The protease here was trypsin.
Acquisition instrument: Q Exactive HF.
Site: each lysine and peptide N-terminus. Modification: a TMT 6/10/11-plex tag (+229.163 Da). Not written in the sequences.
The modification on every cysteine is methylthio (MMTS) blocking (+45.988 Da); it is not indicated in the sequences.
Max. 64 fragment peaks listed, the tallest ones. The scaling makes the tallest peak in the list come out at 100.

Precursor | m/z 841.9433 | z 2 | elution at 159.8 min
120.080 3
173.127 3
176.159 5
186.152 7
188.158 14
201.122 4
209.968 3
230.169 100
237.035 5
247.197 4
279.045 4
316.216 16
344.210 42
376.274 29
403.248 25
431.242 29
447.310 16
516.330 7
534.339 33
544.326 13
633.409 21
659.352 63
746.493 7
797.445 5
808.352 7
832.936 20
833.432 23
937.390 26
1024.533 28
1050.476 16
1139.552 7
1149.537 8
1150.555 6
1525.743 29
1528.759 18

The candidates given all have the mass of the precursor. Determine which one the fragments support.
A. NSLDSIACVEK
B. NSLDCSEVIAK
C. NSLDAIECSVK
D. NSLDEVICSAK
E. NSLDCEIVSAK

The answer is NSLDCEIVSAK, option E.

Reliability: 0.99
Fragment assignments:
- y1 +K, 376.274
- y2 +A, 447.310
- y3 +S, 534.339
- y4 +V, 633.409
- y5 +I, 746.493
- y7 +CE, 1024.533
- y8 +D, 1139.552
- b1 +N, 344.210
- b2 +S, 431.242
- b3 +L, 544.326
- b4 +D, 659.352
- b5 +C, 808.352
- b6 +E, 937.390
- b7 +I, 1050.476
- b8 +V, 1149.537
- a1, 316.216
- a2, 403.248
- a3, 516.330
- parent-H2O++, 832.936
- parent-NH3++, 833.432
- SL-CO internal, 173.127
- SL internal, 201.122
- CE internal, 279.045
- whole tag, 230.169